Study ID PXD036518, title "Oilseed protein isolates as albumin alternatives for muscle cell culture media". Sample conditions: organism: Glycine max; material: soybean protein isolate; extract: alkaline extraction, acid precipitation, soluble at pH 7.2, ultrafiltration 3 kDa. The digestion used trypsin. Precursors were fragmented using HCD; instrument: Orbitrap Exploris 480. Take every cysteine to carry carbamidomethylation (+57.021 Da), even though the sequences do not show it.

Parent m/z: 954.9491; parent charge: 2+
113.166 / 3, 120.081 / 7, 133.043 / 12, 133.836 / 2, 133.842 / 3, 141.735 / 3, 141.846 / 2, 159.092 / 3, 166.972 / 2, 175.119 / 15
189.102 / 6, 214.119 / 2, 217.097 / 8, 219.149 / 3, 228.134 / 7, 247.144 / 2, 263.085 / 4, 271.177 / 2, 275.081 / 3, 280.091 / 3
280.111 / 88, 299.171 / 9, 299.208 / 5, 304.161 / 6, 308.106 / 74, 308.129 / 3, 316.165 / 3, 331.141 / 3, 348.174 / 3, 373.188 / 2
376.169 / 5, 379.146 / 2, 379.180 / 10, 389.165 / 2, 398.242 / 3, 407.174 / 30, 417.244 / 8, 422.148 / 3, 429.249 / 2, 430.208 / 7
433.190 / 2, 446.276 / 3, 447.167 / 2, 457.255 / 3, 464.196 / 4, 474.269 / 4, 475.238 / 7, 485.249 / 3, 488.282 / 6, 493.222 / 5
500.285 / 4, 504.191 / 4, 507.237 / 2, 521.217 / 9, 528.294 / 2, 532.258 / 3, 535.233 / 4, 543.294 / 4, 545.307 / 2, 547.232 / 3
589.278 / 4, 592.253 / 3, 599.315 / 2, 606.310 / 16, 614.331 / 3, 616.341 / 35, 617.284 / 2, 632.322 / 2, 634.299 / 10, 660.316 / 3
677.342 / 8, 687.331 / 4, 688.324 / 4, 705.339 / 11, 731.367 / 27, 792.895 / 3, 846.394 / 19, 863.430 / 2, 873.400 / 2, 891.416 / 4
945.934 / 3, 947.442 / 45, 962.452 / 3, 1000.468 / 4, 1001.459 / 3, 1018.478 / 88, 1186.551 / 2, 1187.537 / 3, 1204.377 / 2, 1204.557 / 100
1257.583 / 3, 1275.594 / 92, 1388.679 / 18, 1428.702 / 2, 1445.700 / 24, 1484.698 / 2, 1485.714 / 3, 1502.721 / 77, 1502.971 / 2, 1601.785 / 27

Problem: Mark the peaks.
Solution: 175.12 (y1 +R), 304.16 (y2 +E), 417.24 (y3 +L), 488.28 (y4 +A), 616.34 (y5 +Q), 731.37 (y6 +D), 846.39 (y7 +D), 947.44 (y8 +T), 1018.48 (y9 +A), 1204.56 (y10 +W), 1275.59 (y11 +A), 1388.68 (y12 +L), 1445.70 (y13 +G), 1502.72 (y14 +G), 1601.79 (y15 +V), 308.11 (b2 +CF), 407.17 (b3 +V), 464.20 (b4 +G), 521.22 (b5 +G), 634.30 (b6 +L), 705.34 (b7 +A), 891.42 (b8 +W), 962.45 (b9 +A), 599.32 (y5-NH3), 1000.47 (y9-H2O), 1001.46 (y9-NH3), 1186.55 (y10-H2O), 1187.54 (y10-NH3), 1257.58 (y11-H2O), 1484.70 (y14-H2O), 389.17 (b3-H2O), 687.33 (b7-H2O), 873.40 (b8-H2O), 133.04 (a1), 280.11 (a2), 379.18 (a3), 493.22 (a5), 606.31 (a6), 677.34 (a7), 945.93 (precursor-H2O 2+), 214.12 (int(VGG)), 219.15 (int(FV-CO)), 228.13 (int(GGL)), 247.14 (int(FV)), 299.17 (int(GGLA)), 430.21 (int(AWAT)), 120.08 (Imm-F), 159.09 (Imm-W), 1485.71 (y14-H2O isotope)

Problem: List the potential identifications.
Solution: CFVGGLAWATDDQALER
How sure: 99%
Also possible: none close